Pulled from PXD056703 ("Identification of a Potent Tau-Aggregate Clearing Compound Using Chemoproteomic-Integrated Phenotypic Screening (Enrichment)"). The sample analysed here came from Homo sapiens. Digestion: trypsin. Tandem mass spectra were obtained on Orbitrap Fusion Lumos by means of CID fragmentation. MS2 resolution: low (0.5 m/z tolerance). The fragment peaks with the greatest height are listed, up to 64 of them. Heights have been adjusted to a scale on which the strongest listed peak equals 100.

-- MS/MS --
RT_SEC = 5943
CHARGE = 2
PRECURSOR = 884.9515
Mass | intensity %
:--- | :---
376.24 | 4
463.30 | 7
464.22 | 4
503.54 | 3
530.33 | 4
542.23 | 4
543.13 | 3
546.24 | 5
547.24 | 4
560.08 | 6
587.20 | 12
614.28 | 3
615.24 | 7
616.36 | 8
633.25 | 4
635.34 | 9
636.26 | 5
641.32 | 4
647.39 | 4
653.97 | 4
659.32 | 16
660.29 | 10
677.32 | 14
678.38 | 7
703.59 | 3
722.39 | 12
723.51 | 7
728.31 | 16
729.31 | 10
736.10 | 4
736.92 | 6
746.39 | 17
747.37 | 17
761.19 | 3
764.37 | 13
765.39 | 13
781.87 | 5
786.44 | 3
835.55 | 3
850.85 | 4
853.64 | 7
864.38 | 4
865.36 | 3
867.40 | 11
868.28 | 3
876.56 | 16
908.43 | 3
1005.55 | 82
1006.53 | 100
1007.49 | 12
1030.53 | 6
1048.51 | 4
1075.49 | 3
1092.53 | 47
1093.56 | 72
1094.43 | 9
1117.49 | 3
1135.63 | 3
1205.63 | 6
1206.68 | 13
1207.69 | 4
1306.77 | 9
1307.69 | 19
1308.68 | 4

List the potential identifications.
FTDVTLSPWSGDSK[TMT6plex]
Assignment confidence: 99%

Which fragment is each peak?
376.24: y1, 546.24: b5-H2O, 635.34: y4, 636.26: y4 M+1, 659.32: b6-H2O, 677.32: b6, 678.38: b6 M+1, 722.39: y5, 723.51: y5 M+1, 746.39: b7-H2O, 764.37: b7, 908.43: y6, 1005.55: y7, 1075.49: y8-NH3, 1092.53: y8, 1205.63: y9, 1306.77: y10

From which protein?
Protein Aster-A (GRAMD1A, Q96CP6), residues 403 to 416.

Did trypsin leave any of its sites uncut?
Missed sites: 0.

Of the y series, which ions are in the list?
y1, y4, y5, y6, y7, y8, y9 and y10.

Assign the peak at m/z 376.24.
m/z 376.24 represents y1, namely the last residue (K), charge 1+.